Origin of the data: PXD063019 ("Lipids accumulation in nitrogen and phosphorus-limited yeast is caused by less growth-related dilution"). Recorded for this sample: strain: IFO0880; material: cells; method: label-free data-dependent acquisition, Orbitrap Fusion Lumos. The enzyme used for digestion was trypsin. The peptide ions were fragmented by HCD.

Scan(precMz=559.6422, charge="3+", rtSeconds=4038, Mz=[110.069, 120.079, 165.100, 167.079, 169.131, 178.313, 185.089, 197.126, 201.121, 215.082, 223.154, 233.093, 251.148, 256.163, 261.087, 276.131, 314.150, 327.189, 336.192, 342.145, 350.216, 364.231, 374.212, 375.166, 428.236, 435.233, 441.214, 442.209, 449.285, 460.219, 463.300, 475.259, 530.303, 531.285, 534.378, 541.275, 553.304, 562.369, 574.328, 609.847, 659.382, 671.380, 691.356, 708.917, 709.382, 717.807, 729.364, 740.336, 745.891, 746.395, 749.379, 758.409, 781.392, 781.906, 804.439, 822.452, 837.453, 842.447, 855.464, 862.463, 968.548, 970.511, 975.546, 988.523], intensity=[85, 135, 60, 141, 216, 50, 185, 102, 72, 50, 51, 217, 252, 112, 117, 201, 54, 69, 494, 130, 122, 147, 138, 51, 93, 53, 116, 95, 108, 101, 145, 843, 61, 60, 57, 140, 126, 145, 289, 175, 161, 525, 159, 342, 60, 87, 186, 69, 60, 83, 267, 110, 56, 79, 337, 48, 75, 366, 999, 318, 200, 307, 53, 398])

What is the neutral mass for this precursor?
The expression (m/z − 1.00728) × 3 evaluates to 1675.905 Da.

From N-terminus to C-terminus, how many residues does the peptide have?
The peptide is 15 residues long.

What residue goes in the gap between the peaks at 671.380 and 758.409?
Here the gap is 87.029, a match for serine (S) with its residue mass of 87.032.

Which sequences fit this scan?
- EMVVIHLPSPVTAQR | firm

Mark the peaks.
y3 at 374.21; y4 at 475.26; y5 at 574.33; y6 at 671.38; y6^2 at 336.19; y7 at 758.41; y8 at 855.46; y8^2 at 428.24; y9 at 968.55; y10^2 at 553.30; y11^2 at 609.85; y12^2 at 659.38; y13^2 at 708.92; b2 at 261.09; b7 at 822.45; y6-H2O^2 at 327.19; y8-H2O at 837.45; b3-H2O at 342.15; b4-H2O at 441.21; b6-H2O at 691.36; b7-H2O at 804.44; b9-H2O at 988.52; a2 at 233.09; int. PS-H2O at 167.08; int. PV-CO at 169.13; int. PS at 185.09; int. PV at 197.13; int. VT at 201.12; int. IH-CO at 223.15; int. IH at 251.15; int. VIH at 350.22; int. IHL at 364.23; int. HLPS at 435.23; int. VVIH at 449.29; int. VIHL at 463.30; imm(H) at 110.07

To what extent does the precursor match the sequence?
theoretical_mz=559.6433; error=-1.9 ppm.